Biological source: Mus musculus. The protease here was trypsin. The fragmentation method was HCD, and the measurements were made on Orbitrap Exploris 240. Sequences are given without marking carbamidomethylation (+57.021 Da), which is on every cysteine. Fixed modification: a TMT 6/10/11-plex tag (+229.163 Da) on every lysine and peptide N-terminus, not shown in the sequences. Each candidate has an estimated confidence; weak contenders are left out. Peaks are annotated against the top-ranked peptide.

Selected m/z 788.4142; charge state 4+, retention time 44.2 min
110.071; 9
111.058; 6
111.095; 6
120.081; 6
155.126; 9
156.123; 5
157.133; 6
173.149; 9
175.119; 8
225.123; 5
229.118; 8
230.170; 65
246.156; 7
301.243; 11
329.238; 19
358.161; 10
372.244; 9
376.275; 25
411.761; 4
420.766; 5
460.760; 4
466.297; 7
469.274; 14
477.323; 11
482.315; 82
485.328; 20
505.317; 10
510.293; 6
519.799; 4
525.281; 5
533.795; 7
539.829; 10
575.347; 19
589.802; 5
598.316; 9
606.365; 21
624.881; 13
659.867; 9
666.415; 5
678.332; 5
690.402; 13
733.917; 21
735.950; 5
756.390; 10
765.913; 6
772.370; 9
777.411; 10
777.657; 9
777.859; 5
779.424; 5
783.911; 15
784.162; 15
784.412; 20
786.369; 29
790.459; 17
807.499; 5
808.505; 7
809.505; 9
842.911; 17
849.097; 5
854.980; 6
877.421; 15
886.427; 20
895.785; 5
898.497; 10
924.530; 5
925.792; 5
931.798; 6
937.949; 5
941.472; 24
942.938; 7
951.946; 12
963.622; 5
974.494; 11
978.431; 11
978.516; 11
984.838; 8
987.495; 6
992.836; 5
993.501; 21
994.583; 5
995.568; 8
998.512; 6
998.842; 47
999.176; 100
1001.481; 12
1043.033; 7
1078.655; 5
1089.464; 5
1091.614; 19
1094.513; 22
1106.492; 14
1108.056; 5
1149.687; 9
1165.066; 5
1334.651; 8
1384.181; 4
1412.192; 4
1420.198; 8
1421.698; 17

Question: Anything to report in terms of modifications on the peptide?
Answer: The answer is no.

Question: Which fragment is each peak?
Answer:
376.28 y1 +K
505.32 y2 +E
606.37 y3 +T
963.62 y4 +K
482.32 y4^2+
1078.66 y5 +D
539.83 y5^2+
1149.69 y6 +A
575.35 y6^2+
624.88 y7^2+ +V
690.40 y8^2+ +M
733.92 y9^2+ +S
790.46 y10^2+ +L
854.98 y11^2+ +E
898.50 y12^2+ +S
978.52 y13^2+ +C
1043.03 y14^2+ +E
1165.07 y16^2+ +DE
895.79 y19^3+ +TVR
941.47 y20^3+ +H
329.24 b1 +V
466.30 b2 +H
666.42 b4 +TV
411.76 b5^2+ +R
469.27 b6^2+ +D
533.80 b7^2+ +E
598.32 b8^2+ +E
678.33 b9^2+ +C
786.37 b11^2+ +SE
842.91 b12^2+ +L
886.43 b13^2+ +S
951.95 b14^2+ +M
1001.48 b15^2+ +V
1094.51 b17^2+ +AD
849.10 b18^3+ +K
925.79 b20^3+ +TE
460.76 b6-NH3^2+
525.28 b7-NH3^2+
589.80 b8-NH3^2+
777.86 b11-NH3^2+
877.42 b13-H2O^2+
942.94 b14-H2O^2+
301.24 a1
783.91 p-H2O^4+
784.16 p-NH3^4+
110.07 Imm-H
230.17 tag ion
784.41 p-NH3^4+ isotope

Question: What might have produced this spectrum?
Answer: VHTVRDEECSELSMVADKTEK [very high]